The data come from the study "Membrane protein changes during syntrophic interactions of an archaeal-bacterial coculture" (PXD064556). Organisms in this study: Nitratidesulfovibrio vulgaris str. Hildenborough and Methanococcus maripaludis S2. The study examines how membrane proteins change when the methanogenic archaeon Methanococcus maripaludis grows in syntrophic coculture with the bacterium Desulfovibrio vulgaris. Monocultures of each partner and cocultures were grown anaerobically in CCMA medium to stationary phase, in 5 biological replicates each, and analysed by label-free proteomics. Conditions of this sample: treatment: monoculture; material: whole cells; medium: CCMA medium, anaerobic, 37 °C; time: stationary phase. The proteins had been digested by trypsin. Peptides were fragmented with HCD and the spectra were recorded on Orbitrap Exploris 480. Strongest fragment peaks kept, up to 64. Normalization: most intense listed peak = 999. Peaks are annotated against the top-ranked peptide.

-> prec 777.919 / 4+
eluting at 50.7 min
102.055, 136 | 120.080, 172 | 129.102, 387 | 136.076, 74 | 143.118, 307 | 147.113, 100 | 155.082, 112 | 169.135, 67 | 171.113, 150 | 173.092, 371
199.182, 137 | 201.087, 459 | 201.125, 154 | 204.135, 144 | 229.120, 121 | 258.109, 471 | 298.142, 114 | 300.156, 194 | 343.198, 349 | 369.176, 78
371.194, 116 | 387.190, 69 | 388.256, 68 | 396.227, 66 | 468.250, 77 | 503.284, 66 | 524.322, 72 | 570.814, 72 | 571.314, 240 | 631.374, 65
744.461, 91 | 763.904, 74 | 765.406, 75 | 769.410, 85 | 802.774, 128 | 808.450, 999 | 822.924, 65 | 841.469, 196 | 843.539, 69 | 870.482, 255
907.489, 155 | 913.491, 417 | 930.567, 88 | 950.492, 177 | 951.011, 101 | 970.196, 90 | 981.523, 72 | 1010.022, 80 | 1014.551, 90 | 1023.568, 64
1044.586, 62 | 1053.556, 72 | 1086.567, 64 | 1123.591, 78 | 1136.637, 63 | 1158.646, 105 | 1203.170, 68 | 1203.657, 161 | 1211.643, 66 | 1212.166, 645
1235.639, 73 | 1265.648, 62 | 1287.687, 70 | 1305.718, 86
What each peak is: {"102.055": "imm. E", "129.102": "y1-H2O", "143.118": "int(GI-CO)", "147.113": "y1", "171.113": "int(GI)", "173.092": "a2", "201.087": "b2", "201.125": "int(LD-CO)", "204.135": "y2", "229.120": "int(LD)", "258.109": "b3", "300.156": "int(EGI)", "343.198": "a4", "371.194": "b4", "387.190": "int(GIES)", "388.256": "y4", "396.227": "int(PANL)", "503.284": "y5", "524.322": "int(PANLK)", "570.814": "y11-H2O^2", "571.314": "y11-NH3^2", "631.374": "y6", "744.461": "y7", "765.406": "y14^2", "808.450": "y23^3", "822.924": "y15^2", "841.469": "y24^3", "843.539": "y8", "870.482": "y25^3", "913.491": "y26^3", "930.567": "y9", "950.492": "y18^2", "970.196": "y28^3", "1014.551": "y19^2", "1044.586": "y10", "1158.646": "y11", "1203.170": "y23-H2O^2", "1203.657": "y23-NH3^2", "1212.166": "y23^2", "1287.687": "y12"}
Interpretation: AEGIESVPANLKAALDELENNSVLKDALGK (0.99)
Calculated monoisotopic mass: 3107.6350 Da
Bonds covered: 21 of 29
From protein: Glutamine synthetase (glnA, O59648)
Residues: 385-414
Protein's organism: Methanococcus maripaludis
Neutral mass: 3107.647 Da
Stretches of unproven order: A1-E2, P8-L11, A13-L15, E17-L18, A27-L28